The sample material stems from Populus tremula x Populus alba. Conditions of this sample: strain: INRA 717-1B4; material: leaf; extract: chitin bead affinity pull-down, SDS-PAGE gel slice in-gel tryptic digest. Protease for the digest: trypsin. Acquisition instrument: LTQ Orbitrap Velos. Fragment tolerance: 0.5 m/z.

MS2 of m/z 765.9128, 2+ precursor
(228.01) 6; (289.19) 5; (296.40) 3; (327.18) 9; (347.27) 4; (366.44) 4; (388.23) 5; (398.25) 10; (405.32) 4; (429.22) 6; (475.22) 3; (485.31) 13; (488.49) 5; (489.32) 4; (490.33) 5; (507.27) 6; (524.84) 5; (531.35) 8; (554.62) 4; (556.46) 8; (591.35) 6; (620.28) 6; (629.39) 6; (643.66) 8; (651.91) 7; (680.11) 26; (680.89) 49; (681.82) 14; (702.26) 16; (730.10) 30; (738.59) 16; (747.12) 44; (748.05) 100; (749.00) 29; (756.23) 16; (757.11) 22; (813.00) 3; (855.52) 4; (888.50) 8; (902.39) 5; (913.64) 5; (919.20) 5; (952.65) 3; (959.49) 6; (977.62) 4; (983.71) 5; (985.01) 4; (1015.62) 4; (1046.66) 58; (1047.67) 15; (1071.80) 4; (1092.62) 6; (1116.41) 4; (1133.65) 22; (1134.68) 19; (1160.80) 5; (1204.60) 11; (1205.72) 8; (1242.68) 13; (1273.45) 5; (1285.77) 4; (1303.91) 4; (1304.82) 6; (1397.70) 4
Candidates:
1. [+57.0215]-VAVASPSDPVYVAAK, 0.70
2. other, 0.30
Ion assignments:
- y3 +AAK, 289.19
- y4 +V, 388.23
- y10, 1046.66
- y11 +S, 1133.65
- y12 +A, 1204.60
- b2 +[+57.0215]-VA, 228.01
- b3 +V, 327.18
- b4 +A, 398.25
- b5 +S, 485.31
- b12, 1242.68
- parent-H2O 2+, 757.11
- y10 13C, 1047.67
- y11 13C, 1134.68
- y12 13C, 1205.72